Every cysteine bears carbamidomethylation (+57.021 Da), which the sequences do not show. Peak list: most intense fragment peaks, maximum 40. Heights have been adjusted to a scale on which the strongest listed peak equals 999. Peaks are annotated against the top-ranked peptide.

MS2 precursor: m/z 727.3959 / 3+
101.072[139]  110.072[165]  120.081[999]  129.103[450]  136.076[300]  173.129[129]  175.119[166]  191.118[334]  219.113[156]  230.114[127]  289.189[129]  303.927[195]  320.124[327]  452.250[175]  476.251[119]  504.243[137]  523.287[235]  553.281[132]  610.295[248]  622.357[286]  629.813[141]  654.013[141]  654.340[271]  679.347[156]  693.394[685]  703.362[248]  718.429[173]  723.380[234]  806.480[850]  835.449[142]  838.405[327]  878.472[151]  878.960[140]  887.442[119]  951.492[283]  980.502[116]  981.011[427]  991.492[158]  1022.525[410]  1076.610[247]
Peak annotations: {"120.081": "immonium F", "806.480": "y8", "693.394": "y7", "129.103": "y1-H2O", "136.076": "immonium Y", "622.357": "y6", "1076.610": "y11", "523.287": "y5", "452.250": "y4", "991.492": "b9", "679.347": "b13-NH3 2+", "629.813": "b12-NH3 2+", "101.072": "a1", "289.189": "y3", "230.114": "b2"}
Call: QTEGFKNVSLGNVLAVAYAAK
Posterior probability: 0.90
Molecular formula: C98H158N26O30 | Calculated mass: 2179.1637 Da | Backbone bonds with an ion: 9 of 20 | Observed mass: 2179.166 Da
Apparently also in the isolation window: GDFIALDLGGSSFR/2 at m/z 727.87, with y1 175.119, b3 320.124, b5 504.243, y6 610.295, y7 723.380, y8 838.405, y9 951.492, y10 1022.525

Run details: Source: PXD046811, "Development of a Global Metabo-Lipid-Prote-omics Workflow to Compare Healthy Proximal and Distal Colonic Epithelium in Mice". Material from Mus musculus was analysed. The sample: genotype: wild type; health: healthy. The digesting enzyme was trypsin. Instrument and fragmentation method: Q Exactive HF-X, HCD.